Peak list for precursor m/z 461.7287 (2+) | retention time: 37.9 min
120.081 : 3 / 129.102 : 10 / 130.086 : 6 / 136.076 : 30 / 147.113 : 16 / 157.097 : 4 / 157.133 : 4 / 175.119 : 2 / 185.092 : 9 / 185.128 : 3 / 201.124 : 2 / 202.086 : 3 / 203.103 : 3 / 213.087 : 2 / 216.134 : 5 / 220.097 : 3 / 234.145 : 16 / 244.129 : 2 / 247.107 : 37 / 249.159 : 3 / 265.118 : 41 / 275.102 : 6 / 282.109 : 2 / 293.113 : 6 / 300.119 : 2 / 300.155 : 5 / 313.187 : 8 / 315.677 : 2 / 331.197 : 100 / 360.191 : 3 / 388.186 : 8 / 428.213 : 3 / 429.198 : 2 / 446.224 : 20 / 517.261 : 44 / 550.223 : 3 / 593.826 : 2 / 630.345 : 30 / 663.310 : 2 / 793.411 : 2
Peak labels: 147.113 [y1], 234.145 [y2], 331.197 [y3], 446.224 [y4], 517.261 [y5], 630.345 [y6], 315.677 [y6²⁺], 793.411 [y7], 293.113 [b2], 129.102 [y1-H2O], 130.086 [y1-NH3], 216.134 [y2-H2O], 313.187 [y3-H2O], 428.213 [y4-H2O], 429.198 [y4-NH3], 275.102 [b2-H2O], 388.186 [b3-H2O], 265.118 [a2], 157.097 [int(PS-CO)], 157.133 [int(LA-CO)], 185.092 [int(PS)], 185.128 [int(LA)], 213.087 [int(DP)], 282.109 [int(DPS-H2O)], 300.119 [int(DPS)], 300.155 [int(LAD)], 136.076 [imm. Y]
Best candidate: EYLADPSK
Posterior probability: 0.99
Next best: none in contention
Mods: none; Formula: C41H63N9O15; Theoretical neutral mass: 921.4444 Da; Error: -1.6 ppm; Matched intensity: 85%; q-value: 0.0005; Neutral mass: 921.443 Da

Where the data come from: Sample organism: Marchantia polymorpha. The digesting enzyme was trypsin. Fragment spectra were generated by HCD and measured on Orbitrap Exploris 480.